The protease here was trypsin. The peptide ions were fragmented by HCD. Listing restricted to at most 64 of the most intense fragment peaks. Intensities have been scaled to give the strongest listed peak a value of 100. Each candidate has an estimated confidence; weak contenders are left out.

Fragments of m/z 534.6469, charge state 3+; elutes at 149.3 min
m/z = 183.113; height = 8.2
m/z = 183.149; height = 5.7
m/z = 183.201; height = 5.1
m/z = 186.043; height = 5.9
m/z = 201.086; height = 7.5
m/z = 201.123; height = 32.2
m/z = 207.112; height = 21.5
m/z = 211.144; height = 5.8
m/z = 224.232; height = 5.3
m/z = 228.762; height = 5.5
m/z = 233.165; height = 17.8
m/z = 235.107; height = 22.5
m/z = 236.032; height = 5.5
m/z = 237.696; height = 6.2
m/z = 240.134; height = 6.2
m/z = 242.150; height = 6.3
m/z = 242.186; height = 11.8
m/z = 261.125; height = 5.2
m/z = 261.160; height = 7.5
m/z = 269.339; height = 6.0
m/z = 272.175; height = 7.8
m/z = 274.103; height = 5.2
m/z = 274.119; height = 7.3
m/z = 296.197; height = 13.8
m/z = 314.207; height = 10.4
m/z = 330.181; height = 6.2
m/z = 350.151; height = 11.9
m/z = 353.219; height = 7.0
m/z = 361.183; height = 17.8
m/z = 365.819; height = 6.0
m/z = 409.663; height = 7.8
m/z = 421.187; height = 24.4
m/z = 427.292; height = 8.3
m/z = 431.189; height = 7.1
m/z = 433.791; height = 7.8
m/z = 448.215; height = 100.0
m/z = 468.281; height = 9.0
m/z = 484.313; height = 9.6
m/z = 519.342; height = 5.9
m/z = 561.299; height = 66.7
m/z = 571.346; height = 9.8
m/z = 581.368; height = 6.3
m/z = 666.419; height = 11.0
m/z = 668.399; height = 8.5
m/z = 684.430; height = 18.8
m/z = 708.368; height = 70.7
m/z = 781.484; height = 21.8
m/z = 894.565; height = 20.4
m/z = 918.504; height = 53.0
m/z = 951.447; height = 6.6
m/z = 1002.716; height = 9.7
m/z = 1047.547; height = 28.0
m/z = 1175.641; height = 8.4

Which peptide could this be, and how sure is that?
LSLLKEPIFLSGER (confidence 0.99)

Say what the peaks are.
183.113 b(2)-H2O, 183.149 int(PI-CO), 201.123 b(2), 211.144 int(PI), 233.165 int(IF-CO), 242.186 int(LK), 261.160 int(IF), 274.103 int(SGE), 296.197 b(3)-H2O, 314.207 b(3), 361.183 y(3), 427.292 b(4), 431.189 y(4)-NH3, 448.215 y(4), 468.281 int(LKEP), 484.313 int(LLKE), 561.299 y(5), 666.419 b(6)-H2O, 684.430 b(6), 708.368 y(6), 781.484 b(7), 894.565 b(8), 918.504 y(8), 1047.547 y(9), 1175.641 y(10)

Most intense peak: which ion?
m/z 448.215 is labelled y(4), which refers to the last 4 residues (SGER), charge 1+.

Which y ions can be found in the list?
y3, y4, y5, y6, y8, y9 and y10.